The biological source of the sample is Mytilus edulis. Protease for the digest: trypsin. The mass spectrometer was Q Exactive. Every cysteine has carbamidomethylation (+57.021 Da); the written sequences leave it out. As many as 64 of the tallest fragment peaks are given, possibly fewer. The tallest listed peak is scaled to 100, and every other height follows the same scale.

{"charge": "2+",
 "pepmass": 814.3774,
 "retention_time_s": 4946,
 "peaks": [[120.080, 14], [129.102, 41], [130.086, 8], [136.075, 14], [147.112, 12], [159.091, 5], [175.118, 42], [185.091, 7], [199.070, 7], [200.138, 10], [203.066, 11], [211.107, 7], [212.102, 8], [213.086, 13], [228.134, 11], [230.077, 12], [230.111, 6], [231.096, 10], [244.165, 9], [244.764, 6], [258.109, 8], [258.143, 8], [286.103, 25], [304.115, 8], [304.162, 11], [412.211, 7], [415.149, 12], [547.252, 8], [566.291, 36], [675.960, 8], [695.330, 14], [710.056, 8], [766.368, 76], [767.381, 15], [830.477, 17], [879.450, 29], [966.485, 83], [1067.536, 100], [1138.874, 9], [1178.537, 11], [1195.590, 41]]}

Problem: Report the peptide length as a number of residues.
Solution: Number of residues: 14.

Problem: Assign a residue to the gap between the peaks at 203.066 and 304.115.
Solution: The gap equals 101.049 and corresponds to threonine (T), which has a residue mass of 101.048.

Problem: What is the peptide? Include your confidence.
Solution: SDTEQTSLAEYVER
Posterior probability: 0.99

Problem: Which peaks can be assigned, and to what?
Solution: y1 (175.118); y2 (304.162); y4 (566.291); y5 (695.330); y6 (766.368); y7 (879.450); y8 (966.485); y9 (1067.536); y10 (1195.590); b2 (203.066); b3 (304.115); b3-H2O (286.103); b4-H2O (415.149); int QT-H2O (212.102); int TE-H2O (213.086); int QT (230.111); int TE (231.096); int EQ (258.109); Imm-Y (136.075)